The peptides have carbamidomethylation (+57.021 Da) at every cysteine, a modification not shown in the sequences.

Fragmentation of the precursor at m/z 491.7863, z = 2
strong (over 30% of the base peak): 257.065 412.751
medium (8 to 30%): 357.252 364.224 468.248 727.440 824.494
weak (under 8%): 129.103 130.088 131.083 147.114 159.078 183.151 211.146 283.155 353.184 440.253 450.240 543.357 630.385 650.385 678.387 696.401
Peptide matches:
1. SAPPSSVPLK (0.99)
Molecular formula: C44H75N11O14; Share of listed intensity explained: 64%; From protein: Nuclear pore complex protein Nup214 (NUP214, P35658); Location: 631-640; Protein's organism: Homo sapiens; Stretches of unproven order: S1-A2, S6-V7, P8-L9
Fragment assignments: 147.114 -> y1, 357.252 -> y3, 543.357 -> y5, 630.385 -> y6, 727.440 -> y7, 364.224 -> y7²⁺, 824.494 -> y8, 412.751 -> y8²⁺, 159.078 -> b2, 353.184 -> b4, 129.103 -> y1-H2O, 130.088 -> y1-NH3, 131.083 -> a2, 183.151 -> internal PL-CO, 211.146 -> internal PL, 468.248 -> internal PPSSV

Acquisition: Taxon: Homo sapiens. Fragmentation technique: HCD.